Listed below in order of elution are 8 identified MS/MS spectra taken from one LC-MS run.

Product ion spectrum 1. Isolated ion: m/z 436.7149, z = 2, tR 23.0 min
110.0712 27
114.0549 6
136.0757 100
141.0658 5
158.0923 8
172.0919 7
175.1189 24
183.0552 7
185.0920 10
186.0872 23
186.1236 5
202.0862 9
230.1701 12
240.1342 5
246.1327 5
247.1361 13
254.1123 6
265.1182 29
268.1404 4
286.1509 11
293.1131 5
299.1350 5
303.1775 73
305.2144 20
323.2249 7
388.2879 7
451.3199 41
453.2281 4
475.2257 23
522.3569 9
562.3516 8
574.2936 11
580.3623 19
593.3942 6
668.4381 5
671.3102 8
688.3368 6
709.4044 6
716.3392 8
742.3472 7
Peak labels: 175.1189 y1; 303.1775 y2; 475.2257 y4; 574.2936 y5; 688.3368 y6; 114.0549 b1; 185.0920 b2; 299.1350 b3; 158.0923 y1-NH3; 286.1509 y2-NH3; 671.3102 y6-NH3; 742.3472 y7-NH3
Peptide: [+42.0106]-AANVGDQR, 0.99
Backbone bonds with an ion: 6 of 7
Precursor neutral mass: 871.415 Da

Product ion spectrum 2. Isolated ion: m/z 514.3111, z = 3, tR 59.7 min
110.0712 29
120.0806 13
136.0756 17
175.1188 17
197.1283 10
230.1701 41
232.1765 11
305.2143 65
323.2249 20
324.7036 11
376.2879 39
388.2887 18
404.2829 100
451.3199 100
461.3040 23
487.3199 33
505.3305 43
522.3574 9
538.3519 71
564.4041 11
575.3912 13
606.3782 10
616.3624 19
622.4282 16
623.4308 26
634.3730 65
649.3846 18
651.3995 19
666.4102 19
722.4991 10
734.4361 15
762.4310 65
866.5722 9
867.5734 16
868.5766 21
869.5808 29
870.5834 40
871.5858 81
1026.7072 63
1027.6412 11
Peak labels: 451.3199 y1; 538.3519 y2; 666.4102 y3; 404.2829 b1; 505.3305 b2; 634.3730 b3; 762.4310 b4; 649.3846 y3-NH3; 324.7036 y3-H2O 2+; 487.3199 b2-H2O; 616.3624 b3-H2O; 376.2879 a1; 606.3782 a3; 734.4361 a4; 305.2143 cleaved tag
Peptide: [+304.2071]-VTEQLQSK[+304.2071], 0.99
Backbone bonds with an ion: 7 of 7
Precursor neutral mass: 1539.911 Da

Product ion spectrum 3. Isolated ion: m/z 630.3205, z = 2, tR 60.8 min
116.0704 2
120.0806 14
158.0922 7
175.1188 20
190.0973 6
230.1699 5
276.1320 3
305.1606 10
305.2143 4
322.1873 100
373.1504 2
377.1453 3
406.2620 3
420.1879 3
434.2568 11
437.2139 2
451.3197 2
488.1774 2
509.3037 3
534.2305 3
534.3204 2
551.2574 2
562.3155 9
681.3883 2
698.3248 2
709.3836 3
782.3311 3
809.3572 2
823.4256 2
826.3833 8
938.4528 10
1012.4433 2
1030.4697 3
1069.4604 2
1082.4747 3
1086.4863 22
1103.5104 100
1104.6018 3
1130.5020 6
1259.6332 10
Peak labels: 175.1188 y1; 322.1873 y2; 437.2139 y3; 551.2574 y4; 276.1320 y4 2+; 698.3248 y5; 826.3833 y6; 434.2568 b1; 562.3155 b2; 709.3836 b3; 823.4256 b4; 938.4528 b5; 158.0922 y1-NH3; 305.1606 y2-NH3; 420.1879 y3-NH3; 534.2305 y4-NH3; 809.3572 y6-NH3; 406.2620 a1; 534.3204 a2; 681.3883 a3; 1259.6332 p; 377.1453 int. FND; 120.0806 imm F; 305.2143 cleaved tag
Peptide: [+304.2071]-EQFNDFR, 0.99
Backbone bonds with an ion: 6 of 6
Precursor neutral mass: 1258.626 Da

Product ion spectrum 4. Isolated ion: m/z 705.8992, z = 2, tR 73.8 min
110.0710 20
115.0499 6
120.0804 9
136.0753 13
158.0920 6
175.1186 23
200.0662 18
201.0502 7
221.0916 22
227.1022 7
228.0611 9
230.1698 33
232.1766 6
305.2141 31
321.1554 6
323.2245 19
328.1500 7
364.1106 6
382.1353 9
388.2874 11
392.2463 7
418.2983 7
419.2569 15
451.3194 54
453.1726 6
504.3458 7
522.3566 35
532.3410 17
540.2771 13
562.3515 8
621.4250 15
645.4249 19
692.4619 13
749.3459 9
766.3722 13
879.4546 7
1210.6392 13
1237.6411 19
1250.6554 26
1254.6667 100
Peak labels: 175.1186 y1; 540.2771 y4; 766.3722 y6; 879.4546 y7; 419.2569 b1; 532.3410 b2; 645.4249 b3; 158.0920 y1-NH3; 321.1554 y2-NH3; 749.3459 y6-NH3; 504.3458 a2; 328.1500 int. PET; 136.0753 imm Y; 305.2141 cleaved tag
Peptide: [+304.2071]-NLLPETTYR, 0.99
Backbone bonds with an ion: 5 of 8
Precursor neutral mass: 1409.784 Da

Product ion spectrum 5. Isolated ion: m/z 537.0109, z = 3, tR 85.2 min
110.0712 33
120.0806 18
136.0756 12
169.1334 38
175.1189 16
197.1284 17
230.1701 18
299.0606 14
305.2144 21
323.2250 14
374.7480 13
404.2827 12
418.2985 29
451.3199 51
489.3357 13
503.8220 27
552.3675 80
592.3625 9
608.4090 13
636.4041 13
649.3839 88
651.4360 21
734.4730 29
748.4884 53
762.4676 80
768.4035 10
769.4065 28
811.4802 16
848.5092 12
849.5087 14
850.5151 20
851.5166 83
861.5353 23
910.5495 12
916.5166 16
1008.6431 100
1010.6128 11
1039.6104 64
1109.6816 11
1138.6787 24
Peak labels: 451.3199 y1; 552.3675 y2; 651.4360 y3; 748.4884 y4; 374.7480 y4 2+; 418.2985 b1; 592.3625 b3; 649.3839 b4; 762.4676 b5; 861.5353 b6; 734.4730 a5; 305.2144 cleaved tag
Peptide: [+304.2071]-LSSGIVPVTK[+304.2071], 0.99
Backbone bonds with an ion: 8 of 9
Precursor neutral mass: 1608.011 Da

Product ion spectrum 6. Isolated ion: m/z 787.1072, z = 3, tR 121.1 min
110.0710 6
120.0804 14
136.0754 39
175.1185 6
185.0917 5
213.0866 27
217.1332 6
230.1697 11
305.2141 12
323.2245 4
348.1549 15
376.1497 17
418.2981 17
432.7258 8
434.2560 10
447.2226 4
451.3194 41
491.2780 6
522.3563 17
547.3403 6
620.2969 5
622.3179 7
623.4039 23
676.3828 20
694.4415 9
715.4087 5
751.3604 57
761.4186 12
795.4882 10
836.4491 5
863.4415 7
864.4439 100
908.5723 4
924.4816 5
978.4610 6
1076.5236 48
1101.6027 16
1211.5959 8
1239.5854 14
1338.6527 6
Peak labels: 451.3194 y1; 522.3563 y2; 623.4039 y3; 694.4415 y4; 795.4882 y5; 908.5723 y6; 491.2780 b2; 622.3179 b3; 751.3604 b4; 864.4439 b5; 1076.5236 b7; 1239.5854 b8; 1338.6527 b9; 836.4491 a5; 1211.5959 a8; 185.0917 int. PD-CO; 213.0866 int. PD; 376.1497 int. PDY; 136.0754 imm Y; 305.2141 cleaved tag
Peptide: [+304.2071]-DAMELPDYVLLTATAK[+304.2071], 0.99
Backbone bonds with an ion: 13 of 15
Precursor neutral mass: 2358.300 Da

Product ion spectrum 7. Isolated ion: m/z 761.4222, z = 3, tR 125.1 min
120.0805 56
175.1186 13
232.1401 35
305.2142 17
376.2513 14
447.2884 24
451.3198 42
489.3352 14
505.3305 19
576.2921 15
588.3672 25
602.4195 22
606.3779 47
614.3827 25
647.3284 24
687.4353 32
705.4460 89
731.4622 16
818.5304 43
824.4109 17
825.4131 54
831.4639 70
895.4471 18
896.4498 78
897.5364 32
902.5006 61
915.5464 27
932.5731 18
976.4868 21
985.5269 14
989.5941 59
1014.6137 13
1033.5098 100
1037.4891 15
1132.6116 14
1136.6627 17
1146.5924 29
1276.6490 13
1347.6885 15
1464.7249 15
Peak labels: 175.1186 y1; 232.1401 y2; 576.2921 y5; 647.3284 y6; 976.4868 y9; 1033.5098 y10; 1146.5924 y11; 1464.7249 y15; 505.3305 b2; 606.3779 b3; 705.4460 b4; 818.5304 b5; 932.5731 b7; 989.5941 b8; 1136.6627 b9; 588.3672 b3-H2O; 687.4353 b4-H2O; 120.0805 imm F; 305.2142 cleaved tag
Peptide: [+304.2071]-SITVIGGGFLGSELAC[+57.0215]ALGR, 0.99
Backbone bonds with an ion: 13 of 19
Precursor neutral mass: 2281.245 Da

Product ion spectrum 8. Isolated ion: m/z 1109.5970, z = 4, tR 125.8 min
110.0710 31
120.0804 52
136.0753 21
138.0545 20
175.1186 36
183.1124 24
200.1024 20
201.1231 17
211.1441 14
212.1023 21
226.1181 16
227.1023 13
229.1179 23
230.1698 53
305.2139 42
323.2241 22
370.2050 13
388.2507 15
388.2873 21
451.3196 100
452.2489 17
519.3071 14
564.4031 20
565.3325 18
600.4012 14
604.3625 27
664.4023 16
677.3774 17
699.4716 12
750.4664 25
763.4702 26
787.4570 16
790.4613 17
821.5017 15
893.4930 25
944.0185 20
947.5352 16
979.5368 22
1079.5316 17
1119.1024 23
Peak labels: 451.3196 y1; 564.4031 y2; 750.4664 y4; 821.5017 y5; 452.2489 b1; 565.3325 b2; 664.4023 b3; 763.4702 b4; 787.4570 b11 2+; 893.4930 b13 2+; 944.0185 b14 2+; 979.5368 b15 2+; 600.4012 b3-CH4SO; 699.4716 b4-CH4SO; 120.0804 imm F; 305.2139 cleaved tag
Peptide: [+304.2071]-M[+15.9949]LVVLLQANRDPDTAIDDAQVELDAQALFQAGELK[+304.2071], 0.90
Backbone bonds with an ion: 12 of 34
Precursor neutral mass: 4434.359 Da

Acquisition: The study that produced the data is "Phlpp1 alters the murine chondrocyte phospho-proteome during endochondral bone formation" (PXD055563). The sample material stems from Mus musculus. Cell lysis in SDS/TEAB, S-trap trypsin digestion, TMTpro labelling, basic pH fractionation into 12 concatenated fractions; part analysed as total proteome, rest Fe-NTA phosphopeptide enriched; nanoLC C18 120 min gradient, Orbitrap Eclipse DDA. Experimental condition: material: chondrocytes; extract: total protein (unenriched); fraction: 06. Proteins were digested with trypsin.